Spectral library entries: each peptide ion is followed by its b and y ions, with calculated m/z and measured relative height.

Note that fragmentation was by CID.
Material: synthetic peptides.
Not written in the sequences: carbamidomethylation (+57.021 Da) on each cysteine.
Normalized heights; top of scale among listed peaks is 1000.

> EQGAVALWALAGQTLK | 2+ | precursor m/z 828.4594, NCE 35
258.1085[10] [b(2)]
260.1969[20] [y(2)]
361.2445[150] [y(3)]
386.1670[40] [b(4)]
485.2354[70] [b(5)]
489.3031[180] [y(4)]
546.3246[750] [y(5)]
556.2725[80] [b(6)]
617.3617[650] [y(6)]
635.8795[20] [y(12)^2+]
669.3566[260] [b(7)]
730.4457[440] [y(7)]
763.9381[10] [y(15)^2+]
801.4828[900] [y(8)]
855.4359[180] [b(8)]
926.4730[230] [b(9)]
987.5622[1000] [y(9)]
1039.5571[250] [b(10)]
1100.6462[560] [y(10)]
1110.5942[390] [b(11)]
1167.6157[120] [b(12)]
1171.6833[700] [y(11)]
1270.7518[240] [y(12)]
1295.6743[150] [b(13)]
1341.7889[10] [y(13)]
1396.7219[50] [b(14)]
1398.8103[140] [y(14)]
1509.8060[80] [b(15)]

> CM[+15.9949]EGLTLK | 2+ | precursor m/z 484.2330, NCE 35
147.1128[85] [y(1)]
260.1969[149] [y(2)]
308.0733[213] [b(2)]
361.2445[404] [y(3)]
404.2177[21] [y(7)^2+]
437.1159[85] [b(3)]
474.3286[64] [y(4)]
531.3501[468] [y(5)]
607.2214[85] [b(5)]
660.3926[1000] [y(6)]
708.2691[64] [b(6)]
807.4280[64] [y(7)]
821.3532[85] [b(7)]

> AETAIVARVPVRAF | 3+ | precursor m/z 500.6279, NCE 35
201.0870[80] [b(2)]
295.1765[80] [y(5)^2+]
302.1347[30] [b(3)]
373.1718[30] [b(4)]
393.2245[20] [y(3)]
406.7349[210] [b(8)^2+]
422.7612[50] [y(7)^2+]
456.2691[210] [b(9)^2+]
458.2798[80] [y(8)^2+]
486.2558[60] [b(5)]
492.2929[40] [y(4)]
507.8140[170] [y(9)^2+]
564.3560[180] [y(10)^2+]
585.3243[20] [b(6)]
589.3456[320] [y(5)]
599.8746[120] [y(11)^2+]
650.3984[1000] [y(12)^2+]
656.3614[20] [b(7)]
688.4141[30] [y(6)]
714.9197[30] [y(13)^2+]
812.4625[30] [b(8)]
911.5309[20] [b(9)]

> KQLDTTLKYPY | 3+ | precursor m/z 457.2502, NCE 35
182.0812[163] [y(1)]
243.1396[31] [b(4)^2+]
257.1608[31] [b(2)]
279.1339[245] [y(2)]
285.6497[10] [y(4)^2+]
293.6634[82] [b(5)^2+]
342.1918[510] [y(5)^2+]
344.1872[296] [b(6)^2+]
370.2449[61] [b(3)]
392.7156[418] [y(6)^2+]
400.7292[153] [b(7)^2+]
442.1973[714] [y(3)]
443.2395[531] [y(7)^2+]
464.7767[41] [b(8)^2+]
485.2718[235] [b(4)]
500.7529[41] [y(8)^2+]
546.3084[959] [b(9)^2+]
557.2950[61] [y(9)^2+]
570.2922[816] [y(4)]
586.3195[449] [b(5)]
594.8348[1000] [b(10)^2+]
621.3243[286] [y(10)^2+]
683.3763[877] [y(5)]
687.3672[337] [b(6)]
784.4240[102] [y(6)]
800.4512[92] [b(7)]
928.5462[31] [b(8)]